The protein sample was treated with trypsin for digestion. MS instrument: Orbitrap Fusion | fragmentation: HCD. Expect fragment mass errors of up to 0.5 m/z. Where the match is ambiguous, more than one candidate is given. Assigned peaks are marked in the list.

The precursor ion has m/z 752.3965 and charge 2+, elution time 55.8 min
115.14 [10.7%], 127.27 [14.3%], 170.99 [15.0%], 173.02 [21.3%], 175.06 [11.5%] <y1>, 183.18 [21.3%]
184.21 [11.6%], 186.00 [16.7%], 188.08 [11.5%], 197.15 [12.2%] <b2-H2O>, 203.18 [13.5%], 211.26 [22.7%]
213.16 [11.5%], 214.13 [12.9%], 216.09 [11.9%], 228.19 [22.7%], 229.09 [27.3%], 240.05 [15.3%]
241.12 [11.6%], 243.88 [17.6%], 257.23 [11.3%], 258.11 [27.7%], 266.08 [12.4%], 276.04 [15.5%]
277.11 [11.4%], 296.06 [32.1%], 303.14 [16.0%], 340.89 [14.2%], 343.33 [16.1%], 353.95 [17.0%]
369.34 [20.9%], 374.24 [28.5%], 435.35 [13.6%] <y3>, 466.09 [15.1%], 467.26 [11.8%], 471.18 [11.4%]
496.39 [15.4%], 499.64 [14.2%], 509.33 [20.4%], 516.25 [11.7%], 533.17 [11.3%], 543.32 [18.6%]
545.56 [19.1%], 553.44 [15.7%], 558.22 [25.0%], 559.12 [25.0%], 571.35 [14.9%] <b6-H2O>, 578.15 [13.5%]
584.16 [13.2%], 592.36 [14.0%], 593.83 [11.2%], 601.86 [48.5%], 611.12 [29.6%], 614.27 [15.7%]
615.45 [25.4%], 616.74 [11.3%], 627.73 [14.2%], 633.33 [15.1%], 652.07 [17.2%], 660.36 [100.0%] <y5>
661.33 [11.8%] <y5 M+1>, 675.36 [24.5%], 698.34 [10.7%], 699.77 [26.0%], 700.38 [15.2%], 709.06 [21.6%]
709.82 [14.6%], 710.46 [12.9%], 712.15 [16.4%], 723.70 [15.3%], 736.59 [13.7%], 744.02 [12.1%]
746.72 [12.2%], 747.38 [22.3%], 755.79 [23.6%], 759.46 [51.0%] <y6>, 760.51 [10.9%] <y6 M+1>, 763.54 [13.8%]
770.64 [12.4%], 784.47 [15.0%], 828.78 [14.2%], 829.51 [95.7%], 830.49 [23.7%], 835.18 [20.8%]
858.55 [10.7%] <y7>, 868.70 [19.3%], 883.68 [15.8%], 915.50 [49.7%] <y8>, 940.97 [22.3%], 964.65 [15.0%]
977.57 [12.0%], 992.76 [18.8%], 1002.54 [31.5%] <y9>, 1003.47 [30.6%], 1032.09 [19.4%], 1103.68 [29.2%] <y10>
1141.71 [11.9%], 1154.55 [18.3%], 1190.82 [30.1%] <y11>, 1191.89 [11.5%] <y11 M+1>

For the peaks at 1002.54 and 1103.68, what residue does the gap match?
The gap is 101.14, which matches threonine (T), residue mass 101.05.

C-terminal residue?
Arginine [R].

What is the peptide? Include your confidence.
ITVSTSGVVPQMER
Match confidence: 0.99

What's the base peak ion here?
The signal at m/z 660.36 is annotated y5: the last 5 residues (PQMER), charge 1+.